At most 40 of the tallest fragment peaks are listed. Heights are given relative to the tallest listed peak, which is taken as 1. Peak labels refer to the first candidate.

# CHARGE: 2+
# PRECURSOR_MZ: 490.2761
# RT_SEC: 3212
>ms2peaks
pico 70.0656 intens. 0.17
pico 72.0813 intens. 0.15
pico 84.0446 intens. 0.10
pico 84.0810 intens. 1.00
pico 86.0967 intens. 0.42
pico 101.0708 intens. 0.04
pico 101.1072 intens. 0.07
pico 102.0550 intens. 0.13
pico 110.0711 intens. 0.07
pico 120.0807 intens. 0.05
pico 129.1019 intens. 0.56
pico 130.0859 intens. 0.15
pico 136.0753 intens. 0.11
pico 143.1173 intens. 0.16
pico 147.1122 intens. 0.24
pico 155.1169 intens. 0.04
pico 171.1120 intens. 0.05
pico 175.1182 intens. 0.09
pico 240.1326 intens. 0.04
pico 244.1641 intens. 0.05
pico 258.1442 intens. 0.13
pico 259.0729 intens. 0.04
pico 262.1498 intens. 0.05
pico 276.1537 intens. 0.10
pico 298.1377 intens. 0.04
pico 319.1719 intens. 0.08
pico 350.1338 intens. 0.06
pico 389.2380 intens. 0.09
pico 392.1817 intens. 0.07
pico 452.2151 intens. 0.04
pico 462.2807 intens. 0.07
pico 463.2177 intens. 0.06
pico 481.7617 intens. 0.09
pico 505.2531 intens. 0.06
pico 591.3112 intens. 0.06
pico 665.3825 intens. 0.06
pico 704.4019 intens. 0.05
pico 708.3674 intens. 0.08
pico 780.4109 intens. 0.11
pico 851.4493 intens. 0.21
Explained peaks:
Imm-E-H2O	84.0446
Imm-K-NH3	84.0810
Imm-L/I	86.0967
a1	101.1072
Imm-E	102.0550
y1-H2O	129.1019
y1-NH3	130.0859
Imm-Y	136.0753
y1	147.1122
y2-H2O	258.1442
y2	276.1537
b3-NH3	298.1377
int. ADY	350.1338
y3	389.2380
int. DYL	392.1817
int. ADYL	463.2177
p-NH3++	481.7617
b5	591.3112
y5	665.3825
b6	704.4019
y6	780.4109
y7	851.4493
Matches:
#1 KADYLLEK: 99%
Modifications: none; Backbone bonds with an ion: 6 of 7; Source protein: E3 ubiquitin-protein ligase UBR1 (UBR1, P19812); Position in protein: 1117-1124; Species: Saccharomyces cerevisiae; Measured neutral mass: 978.538 Da; Stretches of unproven order: Y4-L5

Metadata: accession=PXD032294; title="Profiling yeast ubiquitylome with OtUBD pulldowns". In terms of species, the sample is from Saccharomyces cerevisiae. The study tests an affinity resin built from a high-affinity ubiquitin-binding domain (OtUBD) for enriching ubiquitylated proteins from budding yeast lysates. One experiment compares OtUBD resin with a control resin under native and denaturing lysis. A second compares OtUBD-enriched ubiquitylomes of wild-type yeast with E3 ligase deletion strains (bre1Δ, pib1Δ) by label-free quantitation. Conditions of this sample: material: whole cell lysate, affinity pulldown eluate; medium: YPD; time: mid-exponential phase. Protein digestion was performed with trypsin. The instrument was Q Exactive.